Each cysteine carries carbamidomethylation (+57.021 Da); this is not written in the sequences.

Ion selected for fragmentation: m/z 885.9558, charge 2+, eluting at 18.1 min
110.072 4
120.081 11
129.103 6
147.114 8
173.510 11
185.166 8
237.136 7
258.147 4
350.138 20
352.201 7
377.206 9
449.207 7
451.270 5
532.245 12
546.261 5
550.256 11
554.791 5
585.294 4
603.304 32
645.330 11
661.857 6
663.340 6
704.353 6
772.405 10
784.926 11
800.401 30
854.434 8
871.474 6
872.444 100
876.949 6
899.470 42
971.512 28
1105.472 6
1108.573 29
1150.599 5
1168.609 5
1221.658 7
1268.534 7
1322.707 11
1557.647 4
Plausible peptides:
- SDFVTLHVPATPETEK | 0.99
Mods: none | Calculated monoisotopic mass: 1769.8836 Da | Share of listed intensity explained: 92% | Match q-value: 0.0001 | Neutral mass: 1769.897 Da | Order taken from the database: S1-D2, P9-A10, P12-E13, T14-E15
Fragment assignments: y1 at 147.114, y3 at 377.206, y5 at 603.304, y6 at 704.353, y8 at 872.444, y9 at 971.512, y10 at 1108.573, y10^2 at 554.791, y11 at 1221.658, y12 at 1322.707, y12^2 at 661.857, y14^2 at 784.926, b3 at 350.138, b4 at 449.207, b5 at 550.256, b6 at 663.340, b7 at 800.401, b8 at 899.470, b11 at 1168.609, y1-H2O at 129.103, y2-H2O at 258.147, y5-H2O at 585.294, y8-H2O at 854.434, b5-H2O at 532.245, b6-H2O at 645.330, b11-H2O at 1150.599, a7 at 772.405, a8 at 871.474, precursor-H2O^2 at 876.949, int(HV) at 237.136, int(TLH) at 352.201, int(VTLH) at 451.270, immonium H at 110.072, immonium F at 120.081

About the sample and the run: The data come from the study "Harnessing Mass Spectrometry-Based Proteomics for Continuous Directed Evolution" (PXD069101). Taxonomy: Saccharomyces cerevisiae. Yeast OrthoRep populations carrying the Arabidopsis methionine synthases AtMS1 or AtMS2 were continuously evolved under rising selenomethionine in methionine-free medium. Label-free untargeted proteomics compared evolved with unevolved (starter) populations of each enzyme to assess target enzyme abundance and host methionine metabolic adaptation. Sample details: method: nano C18 LC, Orbitrap Fusion DDA, label-free. Proteolysis was carried out with trypsin. Fragmentation was carried out by HCD.